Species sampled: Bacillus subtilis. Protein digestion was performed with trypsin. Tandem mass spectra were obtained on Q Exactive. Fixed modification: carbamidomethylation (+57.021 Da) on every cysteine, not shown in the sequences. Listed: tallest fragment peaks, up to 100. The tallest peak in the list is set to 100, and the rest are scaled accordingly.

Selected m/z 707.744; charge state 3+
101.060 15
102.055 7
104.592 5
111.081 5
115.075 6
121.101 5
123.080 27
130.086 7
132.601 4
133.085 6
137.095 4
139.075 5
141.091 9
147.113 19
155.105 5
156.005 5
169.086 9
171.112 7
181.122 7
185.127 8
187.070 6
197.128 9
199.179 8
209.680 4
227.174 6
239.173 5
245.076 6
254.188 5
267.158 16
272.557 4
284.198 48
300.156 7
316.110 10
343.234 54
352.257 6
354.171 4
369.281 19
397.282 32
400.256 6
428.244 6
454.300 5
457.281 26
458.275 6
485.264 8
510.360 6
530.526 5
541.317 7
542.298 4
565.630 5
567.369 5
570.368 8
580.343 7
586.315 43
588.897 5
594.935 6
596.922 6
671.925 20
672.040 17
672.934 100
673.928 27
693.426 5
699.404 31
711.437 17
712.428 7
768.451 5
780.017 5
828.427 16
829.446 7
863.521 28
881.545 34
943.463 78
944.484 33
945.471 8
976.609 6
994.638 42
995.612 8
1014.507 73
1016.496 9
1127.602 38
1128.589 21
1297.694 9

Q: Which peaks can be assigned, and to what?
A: {"y1 +K": 147.113, "y3 +PV": 343.234, "y4 +N": 457.281, "y5 +E": 586.315, "y6 +I": 699.404, "y8 +DE": 943.463, "y9 +A": 1014.507, "y10 +L": 1127.602, "y12 +GI": 1297.694, "b2 +IG": 171.112, "b3 +L": 284.198, "b4 +I": 397.282, "b5 +L": 510.360, "b8 +GSG": 711.437, "b10 +LG": 881.545, "b11 +I": 994.638, "y1-NH3": 130.086, "b8-H2O": 693.426, "b10-H2O": 863.521, "b11-H2O": 976.609, "LA internal": 185.127, "AD internal": 187.070, "PV internal": 197.128, "LI-CO internal": 199.179, "LI internal": 227.174, "DE internal": 245.076, "LAD internal": 300.156, "Imm-E": 102.055}

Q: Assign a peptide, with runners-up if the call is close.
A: {"IGLILGSGLGILADEIENPVK": "99%"}

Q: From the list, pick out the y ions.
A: y1, y3, y4, y5, y6, y8, y9, y10 and y12.

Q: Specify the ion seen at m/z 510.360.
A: That's b5 at m/z 510.360, in other words the first 5 residues (IGLIL), charge 1+.

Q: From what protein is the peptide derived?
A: Purine nucleoside phosphorylase 1 (punA, P46354), residues 22 to 42.

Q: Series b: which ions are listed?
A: b2, b3, b4, b5, b8, b10 and b11.